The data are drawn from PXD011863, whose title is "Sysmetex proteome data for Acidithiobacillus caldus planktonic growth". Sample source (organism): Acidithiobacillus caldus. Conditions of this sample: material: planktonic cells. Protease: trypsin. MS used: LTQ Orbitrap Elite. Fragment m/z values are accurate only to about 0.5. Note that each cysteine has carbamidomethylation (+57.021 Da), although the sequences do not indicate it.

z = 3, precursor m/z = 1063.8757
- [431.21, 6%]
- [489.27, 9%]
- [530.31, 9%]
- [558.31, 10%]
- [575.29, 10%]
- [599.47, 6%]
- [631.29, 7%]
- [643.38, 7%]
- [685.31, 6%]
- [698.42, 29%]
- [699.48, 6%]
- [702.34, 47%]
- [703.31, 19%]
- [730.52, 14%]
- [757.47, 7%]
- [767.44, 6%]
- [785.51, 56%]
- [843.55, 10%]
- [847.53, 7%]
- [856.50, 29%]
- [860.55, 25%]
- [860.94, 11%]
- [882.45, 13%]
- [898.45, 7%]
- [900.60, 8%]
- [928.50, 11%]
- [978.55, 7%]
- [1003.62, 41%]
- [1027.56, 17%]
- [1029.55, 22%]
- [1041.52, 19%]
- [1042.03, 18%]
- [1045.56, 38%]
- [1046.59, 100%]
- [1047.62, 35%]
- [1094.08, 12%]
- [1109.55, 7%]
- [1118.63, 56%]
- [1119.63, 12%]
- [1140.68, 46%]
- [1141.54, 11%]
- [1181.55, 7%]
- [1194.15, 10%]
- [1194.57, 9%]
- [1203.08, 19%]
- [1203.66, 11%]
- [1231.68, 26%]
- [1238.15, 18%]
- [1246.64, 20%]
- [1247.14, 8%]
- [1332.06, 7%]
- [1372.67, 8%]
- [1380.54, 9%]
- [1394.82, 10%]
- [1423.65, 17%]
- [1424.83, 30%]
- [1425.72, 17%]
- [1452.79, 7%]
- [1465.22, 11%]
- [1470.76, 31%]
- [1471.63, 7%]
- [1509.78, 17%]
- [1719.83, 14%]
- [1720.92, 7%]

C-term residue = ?
That is lysine (K).

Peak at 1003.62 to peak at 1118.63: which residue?
Gap: 115.01 | Match: aspartate (D) | Residue mass: 115.03

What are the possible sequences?
MDPVRDTLLVDNTPIDYLDFASPVAGLGGK (0.99)

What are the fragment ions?
431.21 [y5+], 599.47 [b5+], 685.31 [b12++], 698.42 [y8+], 699.48 [y8+ M+1], 767.44 [y9-H2O+], 785.51 [y9+], 856.50 [y10+], 860.55 [y17++], 898.45 [b16++], 928.50 [b8+], 1003.62 [y11+], 1027.56 [b18-H2O++], 1041.52 [b9+], 1094.08 [b19++], 1118.63 [y12+], 1119.63 [y12+ M+1], 1140.68 [b10+], 1141.54 [b10+ M+1], 1194.15 [b21-H2O++], 1203.08 [b21++], 1231.68 [y13+], 1246.64 [b22++], 1380.54 [b25++], 1394.82 [y14+], 1423.65 [y27++], 1452.79 [b13-H2O+], 1465.22 [b27++], 1470.76 [b13+], 1471.63 [b13+ M+1], 1509.78 [y15+], 1719.83 [y17+], 1720.92 [y17+ M+1]